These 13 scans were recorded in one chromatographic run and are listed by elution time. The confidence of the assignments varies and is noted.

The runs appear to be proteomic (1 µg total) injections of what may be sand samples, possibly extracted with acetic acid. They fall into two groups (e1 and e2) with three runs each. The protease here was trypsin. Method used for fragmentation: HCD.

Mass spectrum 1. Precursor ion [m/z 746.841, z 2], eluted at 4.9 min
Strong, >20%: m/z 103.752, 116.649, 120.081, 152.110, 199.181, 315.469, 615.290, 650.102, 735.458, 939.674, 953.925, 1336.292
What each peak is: none
Suggested sequence: unknown

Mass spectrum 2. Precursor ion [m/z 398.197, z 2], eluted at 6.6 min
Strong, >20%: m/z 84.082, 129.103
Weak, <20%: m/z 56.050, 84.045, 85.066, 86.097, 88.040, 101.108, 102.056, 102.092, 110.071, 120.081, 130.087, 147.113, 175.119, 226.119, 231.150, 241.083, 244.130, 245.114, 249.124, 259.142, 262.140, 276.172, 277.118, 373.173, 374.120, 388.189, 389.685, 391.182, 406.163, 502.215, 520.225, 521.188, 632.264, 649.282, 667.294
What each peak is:
imm. K-NH3 84.08
y(1)-H2O 129.10
y(2) 262.14
y(1) 147.11
y(1)-NH3 130.09
prec-NH3²⁺ 389.69
imm. F 120.08
y(3)-H2O 373.17
y(3) 391.18
imm. K 101.11
imm. L/I 86.10
b(6) 649.28
imm. D 88.04
imm. E-H2O 84.05
imm. E 102.06
y(2)-H2O 244.13
y(2)-NH3 245.11
Suggested sequence: SFGIEDK
Certainty: more likely than not, 70%

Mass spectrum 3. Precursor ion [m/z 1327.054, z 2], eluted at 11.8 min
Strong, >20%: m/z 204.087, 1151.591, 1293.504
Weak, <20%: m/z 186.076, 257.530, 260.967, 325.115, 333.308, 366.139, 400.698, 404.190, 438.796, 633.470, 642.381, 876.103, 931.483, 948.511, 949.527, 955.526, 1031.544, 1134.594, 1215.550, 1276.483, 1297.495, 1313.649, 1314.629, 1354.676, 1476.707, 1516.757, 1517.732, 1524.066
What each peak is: none
Suggested sequence: no reliable match

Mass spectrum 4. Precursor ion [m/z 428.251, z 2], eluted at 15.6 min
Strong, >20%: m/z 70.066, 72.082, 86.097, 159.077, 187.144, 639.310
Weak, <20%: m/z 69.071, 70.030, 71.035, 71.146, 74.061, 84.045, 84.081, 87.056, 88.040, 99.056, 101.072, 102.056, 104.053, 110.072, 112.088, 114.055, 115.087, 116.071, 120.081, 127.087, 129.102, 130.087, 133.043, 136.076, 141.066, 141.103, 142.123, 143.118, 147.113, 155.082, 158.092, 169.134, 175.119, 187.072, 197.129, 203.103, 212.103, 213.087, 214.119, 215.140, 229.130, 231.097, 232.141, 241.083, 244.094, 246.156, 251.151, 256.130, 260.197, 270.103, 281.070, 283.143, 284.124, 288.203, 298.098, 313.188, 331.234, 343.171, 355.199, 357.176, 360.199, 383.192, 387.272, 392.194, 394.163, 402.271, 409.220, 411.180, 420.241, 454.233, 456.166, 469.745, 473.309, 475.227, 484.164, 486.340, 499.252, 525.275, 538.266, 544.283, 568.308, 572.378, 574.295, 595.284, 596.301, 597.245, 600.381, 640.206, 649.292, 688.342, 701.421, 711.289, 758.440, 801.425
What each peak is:
imm. P 70.07
imm. L/I 86.10
imm. V 72.08
y(1) 147.11
b(2) 155.08
y(8) 758.44
y(1)-H2O 129.10
b(3) 284.12
y(1)-NH3 130.09
imm. K-NH3 84.08
imm. E-H2O 84.05
a(2) 127.09
b(4) 383.19
y(2) 260.20
b(7) 596.30
y(5) 473.31
y(6) 572.38
y(4) 402.27
y(3) 331.23
b(5) 454.23
y(7) 701.42
a(3) 256.13
internal AAA 214.12
imm. E 102.06
internal VAAA 313.19
internal GEVA 357.18
a(4) 355.20
a(7) 568.31
Suggested sequence: PGEVAAAIK
Certainty: highly likely, 90%
Modified residues: none | Backbone bonds with an ion: 8 of 8

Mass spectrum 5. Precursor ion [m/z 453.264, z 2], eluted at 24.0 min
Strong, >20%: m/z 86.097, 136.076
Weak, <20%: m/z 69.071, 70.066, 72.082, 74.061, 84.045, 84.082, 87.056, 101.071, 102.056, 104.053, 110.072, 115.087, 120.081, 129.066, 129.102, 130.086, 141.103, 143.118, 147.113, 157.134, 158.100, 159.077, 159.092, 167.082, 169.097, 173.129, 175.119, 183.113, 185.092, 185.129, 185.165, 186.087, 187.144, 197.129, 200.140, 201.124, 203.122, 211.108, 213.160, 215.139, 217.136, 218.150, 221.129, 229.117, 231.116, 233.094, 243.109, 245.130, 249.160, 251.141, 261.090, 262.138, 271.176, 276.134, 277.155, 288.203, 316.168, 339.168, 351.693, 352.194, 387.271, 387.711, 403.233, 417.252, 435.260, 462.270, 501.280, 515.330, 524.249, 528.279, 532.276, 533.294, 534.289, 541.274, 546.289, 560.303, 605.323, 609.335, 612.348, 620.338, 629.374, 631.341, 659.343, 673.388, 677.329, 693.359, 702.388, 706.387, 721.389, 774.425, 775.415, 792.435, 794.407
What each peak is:
imm. L/I 86.10
imm. Y 136.08
y(5) 629.37
a(2) 249.16
imm. V 72.08
y(1) 175.12
y(6) 792.44
y(2) 288.20
internal VL-CO 185.17
imm. Q 101.07
imm. Q-NH3 84.05
b(2) 277.16
internal NQ 243.11
y(4) 515.33
internal VL 213.16
imm. N 87.06
y(5)-NH3 612.35
y(3) 387.27
y(2)-NH3 271.18
y(6)-NH3 775.42
Suggested sequence: LYNQVLR
Certainty: highly likely, 95%
Modified residues: none | Backbone bonds with an ion: 6 of 6
Probable second peptide in the scan: GAGQNIIPASTGAAK, charge 3, m/z 452.58; its peaks: b(2) 129.07, y(1) 147.11, b(3) 186.09, y(2) 218.15, y(6) 534.29, b(6) 541.27, y(7) 605.32

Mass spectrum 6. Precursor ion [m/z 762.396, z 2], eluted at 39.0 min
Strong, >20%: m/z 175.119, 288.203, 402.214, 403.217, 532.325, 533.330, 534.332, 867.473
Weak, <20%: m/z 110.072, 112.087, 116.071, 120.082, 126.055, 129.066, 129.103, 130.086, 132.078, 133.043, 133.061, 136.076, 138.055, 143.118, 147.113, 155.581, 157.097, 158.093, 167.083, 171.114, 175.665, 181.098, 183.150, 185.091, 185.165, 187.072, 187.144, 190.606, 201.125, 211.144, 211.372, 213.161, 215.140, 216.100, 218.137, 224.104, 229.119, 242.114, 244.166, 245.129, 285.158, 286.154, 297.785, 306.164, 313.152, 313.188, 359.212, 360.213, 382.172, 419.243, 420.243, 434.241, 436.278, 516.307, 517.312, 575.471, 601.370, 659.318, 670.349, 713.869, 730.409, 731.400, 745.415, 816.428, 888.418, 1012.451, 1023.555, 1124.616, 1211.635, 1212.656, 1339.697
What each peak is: none
Suggested sequence: no confident match

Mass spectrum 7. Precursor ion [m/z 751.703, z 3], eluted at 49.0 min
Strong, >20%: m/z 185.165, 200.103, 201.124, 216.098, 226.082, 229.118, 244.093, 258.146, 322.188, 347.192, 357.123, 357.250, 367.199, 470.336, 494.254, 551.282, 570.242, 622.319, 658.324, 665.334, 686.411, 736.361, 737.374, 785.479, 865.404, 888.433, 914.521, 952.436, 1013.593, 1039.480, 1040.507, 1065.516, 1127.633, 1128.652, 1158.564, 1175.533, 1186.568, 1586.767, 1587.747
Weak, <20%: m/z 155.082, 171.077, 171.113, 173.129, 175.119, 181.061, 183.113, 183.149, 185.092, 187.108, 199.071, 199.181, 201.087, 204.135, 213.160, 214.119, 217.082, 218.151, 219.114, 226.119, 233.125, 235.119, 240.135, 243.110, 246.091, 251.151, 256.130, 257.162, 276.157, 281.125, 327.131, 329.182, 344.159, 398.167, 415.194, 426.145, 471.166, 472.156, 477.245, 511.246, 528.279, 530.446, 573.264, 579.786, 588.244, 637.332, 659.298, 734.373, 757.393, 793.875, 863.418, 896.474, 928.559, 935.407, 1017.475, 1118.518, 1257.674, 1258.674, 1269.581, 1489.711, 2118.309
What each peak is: none
Suggested sequence: unidentified
Seems to contain ions of: SGAQAIHPGYGFLSENAGFAEK, charge 3, m/z 751.03; its peaks: b(3) 216.10, y(2) 276.16, b(4) 344.16, y(3) 347.19, b(5) 415.19, b(6) 528.28, y(5) 551.28, y(6) 622.32, b(7) 665.33, y(7) 736.36, y(8) 865.40, y(9) 952.44, y(10) 1065.52, b(12) 1186.57

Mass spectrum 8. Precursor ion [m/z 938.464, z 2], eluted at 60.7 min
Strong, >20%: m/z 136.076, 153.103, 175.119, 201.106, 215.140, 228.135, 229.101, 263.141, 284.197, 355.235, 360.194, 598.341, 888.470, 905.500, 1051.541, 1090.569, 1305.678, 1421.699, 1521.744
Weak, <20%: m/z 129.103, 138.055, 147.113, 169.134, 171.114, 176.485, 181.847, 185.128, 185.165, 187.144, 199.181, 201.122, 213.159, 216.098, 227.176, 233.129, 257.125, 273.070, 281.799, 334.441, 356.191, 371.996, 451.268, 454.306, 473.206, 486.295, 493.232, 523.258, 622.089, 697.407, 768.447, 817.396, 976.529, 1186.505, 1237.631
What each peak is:
y(3) 360.19
b(4) 355.24
y(2) 263.14
imm. Y 136.08
b(3) 284.20
b(2) 213.16
y(4) 523.26
internal AAVN 356.19
a(2) 185.17
b(5) 454.31
Suggested sequence: LVAAVNPSNNC(+57.02)NVYPML
Certainty: highly likely, 90%
Modified residues: carbamidomethylation on C11 | Backbone bonds with an ion: 7 of 16

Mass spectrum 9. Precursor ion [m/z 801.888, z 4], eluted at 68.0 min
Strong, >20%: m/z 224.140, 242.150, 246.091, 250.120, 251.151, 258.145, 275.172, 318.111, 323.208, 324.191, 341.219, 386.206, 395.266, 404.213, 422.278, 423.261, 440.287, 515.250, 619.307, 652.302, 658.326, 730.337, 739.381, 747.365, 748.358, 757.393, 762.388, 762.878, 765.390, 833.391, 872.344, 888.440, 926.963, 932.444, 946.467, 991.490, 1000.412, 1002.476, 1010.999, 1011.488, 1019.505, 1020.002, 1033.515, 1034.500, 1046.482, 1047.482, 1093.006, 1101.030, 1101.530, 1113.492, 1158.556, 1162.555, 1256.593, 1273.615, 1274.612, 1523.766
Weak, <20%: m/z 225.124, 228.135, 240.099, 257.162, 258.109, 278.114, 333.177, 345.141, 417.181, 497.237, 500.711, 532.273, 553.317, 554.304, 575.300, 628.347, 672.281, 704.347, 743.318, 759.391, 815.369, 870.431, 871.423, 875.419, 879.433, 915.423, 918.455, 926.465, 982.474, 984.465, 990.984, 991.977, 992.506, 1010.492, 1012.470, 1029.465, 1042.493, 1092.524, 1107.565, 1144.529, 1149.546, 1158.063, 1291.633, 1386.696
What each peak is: none
Suggested sequence: none found
Seems to contain ions of: NYQHEAEQLQESLEEEIEGK, charge 3, m/z 801.71; its peaks: b(2) 278.11, y(3) 333.18, y(5) 575.30, y(6) 704.35, y(7) 833.39, y(8) 946.47, b(8) 1000.41, b(9) 1113.49, y(10) 1162.56

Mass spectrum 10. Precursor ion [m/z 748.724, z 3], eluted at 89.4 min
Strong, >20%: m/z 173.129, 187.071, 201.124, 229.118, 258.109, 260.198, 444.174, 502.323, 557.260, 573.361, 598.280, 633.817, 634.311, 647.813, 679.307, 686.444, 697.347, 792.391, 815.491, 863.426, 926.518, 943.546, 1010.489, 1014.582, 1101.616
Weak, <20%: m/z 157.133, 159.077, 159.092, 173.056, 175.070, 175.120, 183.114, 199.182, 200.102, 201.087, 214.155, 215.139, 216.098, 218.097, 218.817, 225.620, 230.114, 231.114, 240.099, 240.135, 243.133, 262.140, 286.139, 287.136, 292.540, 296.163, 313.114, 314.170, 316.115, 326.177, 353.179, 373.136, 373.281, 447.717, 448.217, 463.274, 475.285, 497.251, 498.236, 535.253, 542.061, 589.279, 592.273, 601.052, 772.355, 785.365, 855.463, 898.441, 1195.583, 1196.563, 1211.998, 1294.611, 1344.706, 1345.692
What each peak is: none
Suggested sequence: no reliable match
Seems to contain ions of: SLTGHNHFVSDVVISSDGQFALSGSWDK, charge 4, m/z 748.36; its peaks: b(2) 201.12, y(2) 262.14, y(3) 448.22, y(4) 535.25, y(5) 592.27, y(6) 679.31, y(7) 792.39, y(8) 863.43, y(9) 1010.49, b(12) 1294.61

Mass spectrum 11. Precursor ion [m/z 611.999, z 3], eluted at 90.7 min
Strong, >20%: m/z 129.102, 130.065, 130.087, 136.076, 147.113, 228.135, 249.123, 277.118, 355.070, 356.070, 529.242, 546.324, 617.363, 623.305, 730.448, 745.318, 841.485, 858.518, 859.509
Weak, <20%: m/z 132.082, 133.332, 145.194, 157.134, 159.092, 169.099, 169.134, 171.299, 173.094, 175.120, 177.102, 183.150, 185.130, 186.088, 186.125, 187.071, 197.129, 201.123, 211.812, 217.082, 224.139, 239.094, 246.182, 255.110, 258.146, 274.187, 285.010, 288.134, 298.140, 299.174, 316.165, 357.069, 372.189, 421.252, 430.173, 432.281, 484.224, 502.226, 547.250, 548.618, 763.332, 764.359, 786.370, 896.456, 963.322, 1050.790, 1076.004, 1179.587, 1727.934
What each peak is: none
Suggested sequence: unknown

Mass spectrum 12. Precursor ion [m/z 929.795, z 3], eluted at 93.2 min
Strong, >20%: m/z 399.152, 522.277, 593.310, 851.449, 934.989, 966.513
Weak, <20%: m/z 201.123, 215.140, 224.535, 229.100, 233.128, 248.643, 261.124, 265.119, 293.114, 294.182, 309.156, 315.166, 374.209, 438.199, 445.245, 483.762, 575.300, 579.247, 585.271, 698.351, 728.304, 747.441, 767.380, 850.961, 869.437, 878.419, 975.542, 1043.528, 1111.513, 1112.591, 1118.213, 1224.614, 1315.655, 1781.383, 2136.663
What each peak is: none
Suggested sequence: none found

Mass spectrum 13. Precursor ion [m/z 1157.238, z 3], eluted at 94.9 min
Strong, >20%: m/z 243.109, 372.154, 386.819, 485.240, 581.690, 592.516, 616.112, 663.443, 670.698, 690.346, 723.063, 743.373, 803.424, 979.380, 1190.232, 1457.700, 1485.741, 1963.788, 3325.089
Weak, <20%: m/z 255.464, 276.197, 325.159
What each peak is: none
Suggested sequence: no peptide assigned